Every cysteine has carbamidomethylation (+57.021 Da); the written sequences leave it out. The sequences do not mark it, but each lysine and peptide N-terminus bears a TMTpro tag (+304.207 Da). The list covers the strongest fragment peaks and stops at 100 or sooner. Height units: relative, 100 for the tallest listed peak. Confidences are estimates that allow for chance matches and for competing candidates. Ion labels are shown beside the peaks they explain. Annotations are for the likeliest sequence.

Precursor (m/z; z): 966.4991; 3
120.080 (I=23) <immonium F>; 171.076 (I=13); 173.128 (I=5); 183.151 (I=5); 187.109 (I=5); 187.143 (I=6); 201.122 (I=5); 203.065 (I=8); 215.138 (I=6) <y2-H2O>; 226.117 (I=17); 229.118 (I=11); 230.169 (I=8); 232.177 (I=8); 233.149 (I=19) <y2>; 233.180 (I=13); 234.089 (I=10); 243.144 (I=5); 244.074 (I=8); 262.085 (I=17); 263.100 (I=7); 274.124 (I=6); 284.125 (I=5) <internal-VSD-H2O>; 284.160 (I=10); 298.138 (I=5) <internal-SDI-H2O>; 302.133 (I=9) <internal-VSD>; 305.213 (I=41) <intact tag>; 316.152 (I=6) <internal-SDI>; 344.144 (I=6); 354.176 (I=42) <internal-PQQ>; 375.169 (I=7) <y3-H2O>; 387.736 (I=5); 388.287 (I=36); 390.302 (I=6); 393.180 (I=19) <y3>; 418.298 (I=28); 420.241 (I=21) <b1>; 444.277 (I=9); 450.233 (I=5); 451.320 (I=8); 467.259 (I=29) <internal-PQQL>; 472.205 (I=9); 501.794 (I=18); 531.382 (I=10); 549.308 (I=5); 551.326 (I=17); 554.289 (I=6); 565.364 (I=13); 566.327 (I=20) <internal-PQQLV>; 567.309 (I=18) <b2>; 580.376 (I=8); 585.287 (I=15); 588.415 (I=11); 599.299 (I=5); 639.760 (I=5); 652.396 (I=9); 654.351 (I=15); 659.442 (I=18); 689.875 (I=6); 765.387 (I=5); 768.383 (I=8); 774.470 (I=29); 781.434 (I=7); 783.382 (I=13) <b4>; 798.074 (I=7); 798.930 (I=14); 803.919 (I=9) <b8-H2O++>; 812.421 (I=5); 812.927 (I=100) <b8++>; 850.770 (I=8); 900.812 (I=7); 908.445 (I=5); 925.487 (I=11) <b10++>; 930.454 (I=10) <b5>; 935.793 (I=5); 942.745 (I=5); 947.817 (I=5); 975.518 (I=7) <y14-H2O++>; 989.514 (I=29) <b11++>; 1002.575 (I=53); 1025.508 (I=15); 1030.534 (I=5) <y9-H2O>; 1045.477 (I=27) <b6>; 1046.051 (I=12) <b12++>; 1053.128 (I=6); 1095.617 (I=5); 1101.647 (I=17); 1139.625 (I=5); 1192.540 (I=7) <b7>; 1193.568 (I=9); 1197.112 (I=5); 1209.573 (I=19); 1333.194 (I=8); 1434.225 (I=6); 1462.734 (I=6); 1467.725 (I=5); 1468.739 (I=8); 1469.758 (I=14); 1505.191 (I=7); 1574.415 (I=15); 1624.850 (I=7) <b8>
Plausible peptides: {"DFSEFDFKPQQLVSDICTI": "almost certain, 99%"}
Modified residues: only the fixed ones | Theoretical neutral mass: 2896.4814 Da | Error: -2.0 ppm | Share of listed intensity explained: 40% | Cleavages seen: 12 of 18 | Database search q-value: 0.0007 | Protein's organism: Homo sapiens | Measured neutral mass: 2896.475 Da | Specificity: one end was not made by the enzyme

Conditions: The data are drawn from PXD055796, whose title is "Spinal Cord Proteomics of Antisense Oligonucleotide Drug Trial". Organism(s): Homo sapiens. Sample conditions: run type: fraction series; material: spinal cord tissue; extract: high-pH reversed-phase peptide fraction; fraction: 86. Peptides were produced with trypsin as the protease. Note that the data were acquired on Orbitrap Astral with HCD fragmentation.